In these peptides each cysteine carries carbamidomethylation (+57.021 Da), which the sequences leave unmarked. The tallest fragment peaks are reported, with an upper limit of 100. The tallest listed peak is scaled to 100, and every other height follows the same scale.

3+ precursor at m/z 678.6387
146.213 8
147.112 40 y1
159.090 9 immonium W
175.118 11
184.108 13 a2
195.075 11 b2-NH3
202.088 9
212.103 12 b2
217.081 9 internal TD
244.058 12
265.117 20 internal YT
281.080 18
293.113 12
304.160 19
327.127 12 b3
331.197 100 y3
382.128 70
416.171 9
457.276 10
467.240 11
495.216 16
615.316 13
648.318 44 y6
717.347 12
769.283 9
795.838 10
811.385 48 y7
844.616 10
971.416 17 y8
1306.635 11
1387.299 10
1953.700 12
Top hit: NPDNKPGGPWCYTTDPSK, good
Precursor error: -0.3 ppm
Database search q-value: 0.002
From protein: MAM and LDL-receptor class A domain-containing protein 1 (TRIADDRAFT_59472, B3S5T8)
Observed mass: 2032.894 Da

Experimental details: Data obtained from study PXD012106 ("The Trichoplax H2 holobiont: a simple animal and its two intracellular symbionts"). The sample under study is from Trichoplax sp. H2. FASP digestion of pooled Trichoplax (10 or 30 animals), 0.8-3 ug peptide, nanoLC 75 cm C18 column with 460 min gradient, Q Exactive Plus. Recorded for this sample: material: whole animals. enzyme=trypsin. Dissociation method: HCD.